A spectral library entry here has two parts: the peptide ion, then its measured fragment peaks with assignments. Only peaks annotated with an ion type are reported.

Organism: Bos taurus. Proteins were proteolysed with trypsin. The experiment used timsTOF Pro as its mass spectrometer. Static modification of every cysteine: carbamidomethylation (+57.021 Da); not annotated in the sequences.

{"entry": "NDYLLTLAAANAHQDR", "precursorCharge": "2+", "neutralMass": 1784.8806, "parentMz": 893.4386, "mz": [1785.870, 953.444, 882.405, 811.370, 506.220, 702.338, 393.130, 619.300, 1167.581, 740.335, 1066.526, 418.199, 626.293, 836.411, 886.466, 230.079, 584.285, 640.841, 365.143, 778.911, 555.258, 688.374, 1263.616], "y": [999, 664, 598, 446, 368, 263, 173, 170, 154, 144, 137, 90, 87, 81, 60, 57, 56, 54, 50, 48, 43, 43, 21], "label": ["precursor", "y9", "y8", "y7", "b4", "b6-18", "b3", "b5", "y11", "y6", "y10", "y3", "y5", "y15^2", "b8-18", "b2", "y11^2", "y12^2", "a3", "y14^2", "y4", "y13-18^2", "y12-17"]}
Confidence in the match: 0.99

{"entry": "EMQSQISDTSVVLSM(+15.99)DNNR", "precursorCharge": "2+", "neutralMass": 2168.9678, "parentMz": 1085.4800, "mz": [2169.961, 717.318, 964.444, 865.376, 752.294, 699.309, 1150.543, 1305.584, 1453.633, 403.200, 1002.416, 1188.503, 1076.992, 586.230, 665.267, 518.221, 946.928, 1288.587, 647.249, 786.335, 901.364, 458.165, 1418.668, 476.177, 604.229, 718.339, 735.271, 1251.595, 992.428, 1020.430, 1366.641], "y": [999, 200, 174, 160, 146, 118, 79, 60, 51, 39, 34, 34, 32, 32, 28, 27, 19, 19, 18, 16, 16, 16, 16, 16, 15, 14, 14, 14, 13, 13, 12], "label": ["precursor", "b6", "y8", "y7", "y6", "b6-18", "y10", "b12", "y13", "y3", "b9-18", "b11-18", "precursor-17^2", "b5-18", "y5", "y4", "y17-17^2", "b12-17", "y5-18", "b7-18", "b8-18", "b4-18", "b13", "b4", "b5", "y13-18^2", "y6-17", "y11", "a9", "b9", "y12"]}
Confidence in the match: 0.99

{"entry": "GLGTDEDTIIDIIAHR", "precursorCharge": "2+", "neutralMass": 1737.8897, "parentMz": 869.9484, "mz": [1738.890, 837.488, 724.400, 383.214, 950.566, 496.300, 1166.640, 1511.749, 1051.622, 861.447, 688.278, 884.391, 997.490, 609.379, 707.374, 444.206, 902.399, 1016.493, 1015.492, 771.303, 775.889, 670.265, 1410.710, 784.887, 1295.675, 648.336, 1130.521, 555.244, 1225.583, 1338.681], "y": [999, 267, 198, 180, 155, 90, 86, 77, 77, 70, 45, 42, 36, 35, 34, 31, 30, 28, 27, 27, 26, 25, 23, 22, 20, 19, 18, 13, 12, 11], "label": ["precursor", "y7", "y6", "y3", "y8", "y4", "y10", "y13", "y9", "precursor-17^2", "b7", "b9-18", "b10-18", "y5", "y6-17", "b5", "b9", "b10+i", "b10", "b8-18", "y14-18^2", "b7-18", "y12", "y14^2", "y11", "y11^2", "b11", "b6-18", "b12-18", "b13-18"]}
Confidence in the match: 0.99